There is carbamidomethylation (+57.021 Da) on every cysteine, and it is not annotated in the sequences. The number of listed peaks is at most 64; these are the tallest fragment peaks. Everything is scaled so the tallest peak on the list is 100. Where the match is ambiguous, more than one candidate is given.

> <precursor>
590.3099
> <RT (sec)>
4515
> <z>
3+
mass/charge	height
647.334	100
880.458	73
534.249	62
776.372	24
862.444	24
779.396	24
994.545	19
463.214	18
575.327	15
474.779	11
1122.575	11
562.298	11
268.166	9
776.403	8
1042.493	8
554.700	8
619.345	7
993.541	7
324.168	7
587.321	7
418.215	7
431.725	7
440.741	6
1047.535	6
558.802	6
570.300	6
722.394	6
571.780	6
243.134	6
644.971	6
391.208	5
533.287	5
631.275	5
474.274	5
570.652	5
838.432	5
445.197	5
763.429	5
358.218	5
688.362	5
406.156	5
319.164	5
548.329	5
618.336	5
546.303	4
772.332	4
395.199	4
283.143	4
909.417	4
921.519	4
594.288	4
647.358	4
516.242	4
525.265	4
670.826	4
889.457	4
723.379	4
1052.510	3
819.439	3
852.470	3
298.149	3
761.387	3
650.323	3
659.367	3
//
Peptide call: KGLEFFGTIELASGGDK
Probability: 0.99
Mods: none; Error: +2.0 ppm; Backbone bonds with an ion: 9 of 16; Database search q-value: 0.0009; Cleavage: one end was not made by the enzyme; Order taken from the database: K1-F5, S13-G14, G15-K17
Peak identities:
mz,ion
243.13,int. LE
319.16,y3
324.17,y7++
431.73,b8-H2O++
445.20,y5-H2O
463.21,y5
516.24,y6-H2O
534.25,y6
575.33,b5
618.34,b11++
647.33,y7
688.36,b13-H2O++
722.39,b6
761.39,b7-H2O
776.37,y8
779.40,b7
862.44,b8-H2O
880.46,b8
889.46,y9
993.54,b9
1047.54,y11
1122.58,b10

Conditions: The analysed material came from Flavobacterium johnsoniae. Recorded for this sample: medium: CYE medium. For digestion, trypsin was used. The spectra were recorded on timsTOF Pro.